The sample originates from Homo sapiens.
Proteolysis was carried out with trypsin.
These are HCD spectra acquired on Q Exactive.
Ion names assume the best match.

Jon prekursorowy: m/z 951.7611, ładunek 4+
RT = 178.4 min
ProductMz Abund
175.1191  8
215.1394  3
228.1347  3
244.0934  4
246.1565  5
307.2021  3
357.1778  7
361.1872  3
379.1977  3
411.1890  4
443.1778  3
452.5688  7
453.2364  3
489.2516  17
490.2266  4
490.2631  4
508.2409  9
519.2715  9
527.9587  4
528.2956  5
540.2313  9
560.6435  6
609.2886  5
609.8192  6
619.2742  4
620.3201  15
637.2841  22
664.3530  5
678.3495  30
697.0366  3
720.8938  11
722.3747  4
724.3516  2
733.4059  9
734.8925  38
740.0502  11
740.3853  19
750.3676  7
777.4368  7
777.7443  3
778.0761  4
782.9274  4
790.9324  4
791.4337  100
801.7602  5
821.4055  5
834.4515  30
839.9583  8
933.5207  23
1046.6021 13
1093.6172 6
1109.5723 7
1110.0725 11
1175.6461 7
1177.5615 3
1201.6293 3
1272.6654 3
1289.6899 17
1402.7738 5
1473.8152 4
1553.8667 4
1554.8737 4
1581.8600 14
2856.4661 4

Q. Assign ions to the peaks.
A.
ion	m/z
y1	175.1191
int. TL	215.1394
int. LN	228.1347
int. NE	244.0934
y2	246.1565
int. LNE	357.1778
int. PPPS	379.1977
int. PPSE	411.1890
int. PSEE	443.1778
b10^3+	452.5688
b3	489.2516
b11^3+	490.2631
int. PPPSE	508.2409
y4	519.2715
b12^3+	527.9587
b12^3+ isotope	528.2956
int. PPSEE	540.2313
b9^2+	609.8192
y5	620.3201
int. PPPSEE	637.2841
b10^2+	678.3495
b17^3+	697.0366
y6	733.4059
b11^2+	734.8925
b18^3+	740.0502
b18^3+ isotope	740.3853
b19^3+	777.7443
b19^3+ isotope	778.0761
b12-NH3^2+	782.9274
b12^2+	791.4337
y7	834.4515
b13^2+	839.9583
y8	933.5207
y9	1046.6021
b18^2+	1109.5723
b18^2+ isotope	1110.0725
y10	1175.6461
b20^2+	1201.6293
y11-NH3	1272.6654
y11	1289.6899
y12	1402.7738
y13	1473.8152
a12	1553.8667
a12 isotope	1554.8737
b12	1581.8600

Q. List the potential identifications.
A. [+229.1629]-SGN[+0.9840]TFRPEVHLLPPPSEELALNELVTLTC[+57.0215]LAR
Match confidence: probable, 95%

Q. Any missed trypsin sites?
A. Missed cleavages: none.

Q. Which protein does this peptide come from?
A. Immunoglobulin alpha-2 heavy chain (P0DOX2), residues 324 to 355 (shared; other genes: 2).

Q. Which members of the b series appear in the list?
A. b3, b9, b10, b11, b12, b13, b17, b18, b19 and b20.

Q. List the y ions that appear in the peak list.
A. y1, y2, y4, y5, y6, y7, y8, y9, y10, y11, y12 and y13.